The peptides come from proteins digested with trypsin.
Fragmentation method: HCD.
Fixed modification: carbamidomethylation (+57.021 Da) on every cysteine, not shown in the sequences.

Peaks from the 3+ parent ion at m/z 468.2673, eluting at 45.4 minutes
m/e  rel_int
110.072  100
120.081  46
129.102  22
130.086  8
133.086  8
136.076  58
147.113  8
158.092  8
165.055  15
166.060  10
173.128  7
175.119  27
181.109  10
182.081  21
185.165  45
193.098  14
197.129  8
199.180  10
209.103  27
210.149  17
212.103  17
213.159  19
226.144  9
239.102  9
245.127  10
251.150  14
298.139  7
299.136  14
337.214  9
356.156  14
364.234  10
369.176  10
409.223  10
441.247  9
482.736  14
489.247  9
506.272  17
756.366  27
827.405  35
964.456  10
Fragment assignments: 175.12 (y1 +R), 409.22 (y3 +FS), 506.27 (y4 +P), 756.37 (y6 +SY), 827.41 (y7 +A), 964.46 (y8 +H), 482.74 (y8^2+), 213.16 (b2 +IV), 158.09 (y1-17), 245.13 (y2-17), 489.25 (y4-17), 185.17 (a2), 181.11 (HA-28 internal), 209.10 (HA internal), 251.15 (LH internal), 364.23 (LLH internal), 110.07 (imm H), 120.08 (imm F), 136.08 (imm Y)
Proposed peptides:
1) IVLLHASYPFSR 99%
Modified residues: none
Chemical formula: C67H103N17O16
Error: +2.3 ppm
Matched intensity: 67%
Backbone bonds with an ion: 7 of 11
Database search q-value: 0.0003
Precursor neutral mass: 1401.780 Da
Stretches of unproven order: I1-V2, S7-Y8, F10-S11